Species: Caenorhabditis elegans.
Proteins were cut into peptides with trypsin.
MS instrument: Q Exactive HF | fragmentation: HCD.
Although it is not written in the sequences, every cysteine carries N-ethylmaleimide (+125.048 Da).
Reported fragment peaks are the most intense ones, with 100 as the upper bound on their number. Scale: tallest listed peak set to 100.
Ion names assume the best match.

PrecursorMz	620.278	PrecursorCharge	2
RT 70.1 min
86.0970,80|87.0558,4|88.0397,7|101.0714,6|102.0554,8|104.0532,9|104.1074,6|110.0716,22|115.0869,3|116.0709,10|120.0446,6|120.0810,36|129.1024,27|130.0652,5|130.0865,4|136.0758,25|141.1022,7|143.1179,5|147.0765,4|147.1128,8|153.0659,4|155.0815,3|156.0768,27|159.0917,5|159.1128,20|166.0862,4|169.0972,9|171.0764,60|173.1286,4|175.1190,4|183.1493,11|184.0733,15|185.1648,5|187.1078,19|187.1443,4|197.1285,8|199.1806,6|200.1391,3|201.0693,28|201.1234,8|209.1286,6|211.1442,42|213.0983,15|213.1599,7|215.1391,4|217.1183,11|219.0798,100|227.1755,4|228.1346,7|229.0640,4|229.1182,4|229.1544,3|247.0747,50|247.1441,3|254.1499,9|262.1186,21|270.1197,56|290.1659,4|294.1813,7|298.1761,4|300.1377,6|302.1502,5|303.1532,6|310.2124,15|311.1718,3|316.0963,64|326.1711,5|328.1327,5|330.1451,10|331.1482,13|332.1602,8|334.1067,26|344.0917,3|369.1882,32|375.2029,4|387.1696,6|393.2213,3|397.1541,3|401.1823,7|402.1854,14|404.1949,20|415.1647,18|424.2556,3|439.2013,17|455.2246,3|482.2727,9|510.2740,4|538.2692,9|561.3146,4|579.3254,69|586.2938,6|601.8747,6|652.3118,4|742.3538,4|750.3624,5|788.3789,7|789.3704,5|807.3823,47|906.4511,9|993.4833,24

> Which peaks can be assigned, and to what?
156.08: y1; 213.10: y2; 270.12: y3; 369.19: y4; 482.27: y5; 579.33: y6; 290.17: y6^2; 807.38: y7; 404.19: y7^2; 906.45: y8; 993.48: y9; 247.07: b2; 334.11: b3; 229.06: b2-H2O; 316.10: b3-H2O; 415.16: b4-H2O; 88.04: a1; 219.08: a2; 159.11: internal SV-CO; 169.10: internal SV-H2O; 183.15: internal PL-CO; 185.16: internal LV-CO; 187.11: internal SV; 211.14: internal PL; 213.16: internal LV; 300.14: internal VC-CO; 310.21: internal PLV; 328.13: internal VC; 424.26: internal PLVGG; 439.20: internal CPL; 538.27: internal VCPL; 86.10: Imm-L/I; 104.05: Imm-M; 110.07: Imm-H

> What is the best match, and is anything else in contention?
DMSVCPLVGGH
P(correct): 0.99

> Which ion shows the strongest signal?
m/z 219.0798 is identified as a2, representing the first 2 residues (DM), charge 1+, minus CO.